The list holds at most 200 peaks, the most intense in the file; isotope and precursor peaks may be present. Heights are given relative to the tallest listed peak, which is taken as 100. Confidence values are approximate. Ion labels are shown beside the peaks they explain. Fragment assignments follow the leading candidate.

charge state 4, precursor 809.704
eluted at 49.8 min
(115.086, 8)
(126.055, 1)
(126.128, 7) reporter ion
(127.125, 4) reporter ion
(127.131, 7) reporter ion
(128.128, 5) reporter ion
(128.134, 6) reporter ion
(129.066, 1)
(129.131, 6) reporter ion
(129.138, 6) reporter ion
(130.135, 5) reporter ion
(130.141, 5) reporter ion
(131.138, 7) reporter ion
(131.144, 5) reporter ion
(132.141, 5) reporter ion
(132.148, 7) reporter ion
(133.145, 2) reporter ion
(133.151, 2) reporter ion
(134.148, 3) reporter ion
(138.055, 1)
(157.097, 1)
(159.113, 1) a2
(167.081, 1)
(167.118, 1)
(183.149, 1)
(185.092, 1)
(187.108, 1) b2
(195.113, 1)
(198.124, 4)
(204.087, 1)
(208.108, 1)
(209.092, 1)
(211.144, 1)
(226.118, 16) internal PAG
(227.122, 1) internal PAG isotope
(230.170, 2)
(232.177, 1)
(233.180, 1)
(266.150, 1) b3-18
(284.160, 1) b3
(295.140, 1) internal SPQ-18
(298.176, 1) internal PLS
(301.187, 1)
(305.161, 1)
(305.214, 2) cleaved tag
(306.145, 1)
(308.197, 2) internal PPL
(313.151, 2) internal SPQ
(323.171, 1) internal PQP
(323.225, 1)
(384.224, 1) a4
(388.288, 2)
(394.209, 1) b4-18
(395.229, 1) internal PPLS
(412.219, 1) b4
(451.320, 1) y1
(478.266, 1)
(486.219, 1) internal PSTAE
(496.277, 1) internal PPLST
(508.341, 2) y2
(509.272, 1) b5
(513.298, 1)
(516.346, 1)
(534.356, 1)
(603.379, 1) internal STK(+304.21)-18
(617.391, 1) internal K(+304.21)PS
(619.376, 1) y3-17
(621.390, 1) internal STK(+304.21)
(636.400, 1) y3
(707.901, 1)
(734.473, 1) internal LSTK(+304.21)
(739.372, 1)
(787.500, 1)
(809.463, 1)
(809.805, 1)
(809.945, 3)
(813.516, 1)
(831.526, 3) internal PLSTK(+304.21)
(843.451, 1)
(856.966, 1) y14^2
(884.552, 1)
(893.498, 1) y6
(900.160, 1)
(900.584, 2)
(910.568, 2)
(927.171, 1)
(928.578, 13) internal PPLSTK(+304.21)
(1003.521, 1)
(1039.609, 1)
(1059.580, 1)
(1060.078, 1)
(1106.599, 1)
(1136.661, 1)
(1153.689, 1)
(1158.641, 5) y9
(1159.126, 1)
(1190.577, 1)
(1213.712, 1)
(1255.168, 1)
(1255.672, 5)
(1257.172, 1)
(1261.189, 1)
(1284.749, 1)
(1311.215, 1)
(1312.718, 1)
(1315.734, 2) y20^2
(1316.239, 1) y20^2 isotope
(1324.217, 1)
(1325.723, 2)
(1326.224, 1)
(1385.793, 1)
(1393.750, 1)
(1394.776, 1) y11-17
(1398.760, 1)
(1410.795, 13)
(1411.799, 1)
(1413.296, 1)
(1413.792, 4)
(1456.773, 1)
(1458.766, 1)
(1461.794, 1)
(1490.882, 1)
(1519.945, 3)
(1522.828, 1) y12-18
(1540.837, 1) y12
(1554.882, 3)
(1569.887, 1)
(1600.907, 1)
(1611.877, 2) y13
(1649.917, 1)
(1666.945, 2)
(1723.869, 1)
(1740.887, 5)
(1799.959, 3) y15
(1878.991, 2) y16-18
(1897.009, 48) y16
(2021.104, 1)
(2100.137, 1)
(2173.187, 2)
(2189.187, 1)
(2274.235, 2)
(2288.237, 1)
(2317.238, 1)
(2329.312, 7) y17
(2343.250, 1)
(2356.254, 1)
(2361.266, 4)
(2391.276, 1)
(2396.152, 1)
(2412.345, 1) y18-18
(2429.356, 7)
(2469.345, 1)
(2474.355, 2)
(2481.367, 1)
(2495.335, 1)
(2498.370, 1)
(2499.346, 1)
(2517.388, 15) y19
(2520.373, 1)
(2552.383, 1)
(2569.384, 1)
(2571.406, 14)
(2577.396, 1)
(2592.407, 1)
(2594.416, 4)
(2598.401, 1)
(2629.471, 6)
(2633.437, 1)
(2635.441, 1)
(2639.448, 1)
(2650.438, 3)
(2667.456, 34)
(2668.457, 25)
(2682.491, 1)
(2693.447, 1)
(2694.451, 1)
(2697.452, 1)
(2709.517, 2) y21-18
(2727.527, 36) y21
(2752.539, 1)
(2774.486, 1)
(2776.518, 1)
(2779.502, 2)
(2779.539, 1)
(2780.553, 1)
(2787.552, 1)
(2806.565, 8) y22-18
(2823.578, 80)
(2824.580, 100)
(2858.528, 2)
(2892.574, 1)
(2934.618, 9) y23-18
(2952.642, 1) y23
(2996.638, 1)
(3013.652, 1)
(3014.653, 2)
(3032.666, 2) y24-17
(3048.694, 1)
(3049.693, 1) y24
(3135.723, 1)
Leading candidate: VSPQPPLSTK(+304.21)PSTAEPRPPAGEAQGK(+304.21)
How sure: 99%
Source protein: Protein bassoon (Bsn, O88778) | Residues: 299-324 | Protein's organism: Rattus norvegicus

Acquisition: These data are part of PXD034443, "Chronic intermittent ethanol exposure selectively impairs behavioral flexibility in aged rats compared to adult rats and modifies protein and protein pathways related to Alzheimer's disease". Source species: Rattus norvegicus. Experimental condition: material: hippocampus; time: young adult (8 weeks old at start); tmt mix: ethanol gavage and water gavage rats; fraction: 1. Proteolysis was carried out with trypsin. Instrument | Q Exactive HF.